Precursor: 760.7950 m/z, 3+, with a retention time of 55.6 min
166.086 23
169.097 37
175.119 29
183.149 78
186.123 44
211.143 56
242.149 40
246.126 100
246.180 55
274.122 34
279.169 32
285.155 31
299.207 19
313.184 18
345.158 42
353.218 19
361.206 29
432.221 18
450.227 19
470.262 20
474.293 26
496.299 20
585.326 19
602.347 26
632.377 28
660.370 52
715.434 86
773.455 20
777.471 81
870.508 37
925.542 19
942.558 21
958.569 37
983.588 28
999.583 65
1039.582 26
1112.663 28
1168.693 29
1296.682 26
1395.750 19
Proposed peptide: GKLPPGPTPLPIIGNILQIDVK
Probability correct: 75%
Alternative assignments: GKLPPGPTPLPILGNILQLDVK (prob. 25%)
These differ only by I and L, which have the same mass.
Peak annotations (top candidate):
715.434,y6
999.583,y9
246.180,y2
186.123,b2
169.097,b2-NH3
958.569,b10
285.155,int. IGN
1168.693,b12
361.206,y3
1112.663,y10
474.293,y4
602.347,y5
942.558,y8
470.262,int. LQID
585.326,y5-NH3
925.542,y8-NH3
299.207,b3

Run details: For digestion, trypsin was used. Fragmentation = HCD.